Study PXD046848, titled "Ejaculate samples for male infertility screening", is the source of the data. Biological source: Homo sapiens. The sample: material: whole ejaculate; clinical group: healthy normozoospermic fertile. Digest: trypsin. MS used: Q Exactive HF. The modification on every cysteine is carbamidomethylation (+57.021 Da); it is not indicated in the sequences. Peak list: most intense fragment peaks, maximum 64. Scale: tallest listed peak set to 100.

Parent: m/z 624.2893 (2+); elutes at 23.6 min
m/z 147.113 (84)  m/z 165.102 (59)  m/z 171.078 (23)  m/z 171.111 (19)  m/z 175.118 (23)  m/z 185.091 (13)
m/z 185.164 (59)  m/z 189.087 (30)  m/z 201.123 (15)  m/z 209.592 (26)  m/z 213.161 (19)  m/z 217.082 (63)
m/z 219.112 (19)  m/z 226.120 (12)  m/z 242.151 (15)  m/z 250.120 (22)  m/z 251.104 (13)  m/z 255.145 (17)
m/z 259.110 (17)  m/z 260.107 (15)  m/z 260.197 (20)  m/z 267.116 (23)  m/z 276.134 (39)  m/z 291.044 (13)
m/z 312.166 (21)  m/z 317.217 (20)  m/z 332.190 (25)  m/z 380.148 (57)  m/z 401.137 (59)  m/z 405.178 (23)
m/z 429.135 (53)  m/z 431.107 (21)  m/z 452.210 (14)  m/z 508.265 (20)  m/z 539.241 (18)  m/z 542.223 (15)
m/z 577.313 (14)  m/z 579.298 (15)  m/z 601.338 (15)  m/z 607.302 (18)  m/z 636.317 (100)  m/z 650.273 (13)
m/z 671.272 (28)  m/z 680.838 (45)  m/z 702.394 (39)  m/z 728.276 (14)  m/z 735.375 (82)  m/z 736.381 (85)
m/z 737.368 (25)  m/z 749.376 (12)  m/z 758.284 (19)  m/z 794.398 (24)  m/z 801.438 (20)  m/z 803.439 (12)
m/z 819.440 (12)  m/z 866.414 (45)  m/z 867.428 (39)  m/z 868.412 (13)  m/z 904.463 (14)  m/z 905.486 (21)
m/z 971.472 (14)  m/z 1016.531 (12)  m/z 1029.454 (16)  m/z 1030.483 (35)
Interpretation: FQELESETLK + an aluminium ion in place of three protons (+23.958 Da) (site open) (confidence 90%)
Protein match: Prostatic acid phosphatase (ACP3, P15309) | Position in protein: 164-173 | Protein's organism: Homo sapiens
Ions assigned: 147.113 -> y1; 259.110 -> b2-NH3; 260.197 -> y2; 276.134 -> b2; 401.137 -> a3; 429.135 -> b3; 542.223 -> b4; 577.313 -> y5; 671.272 -> b5; 758.284 -> b6; 801.438 -> y7-H2O; 819.440 -> y7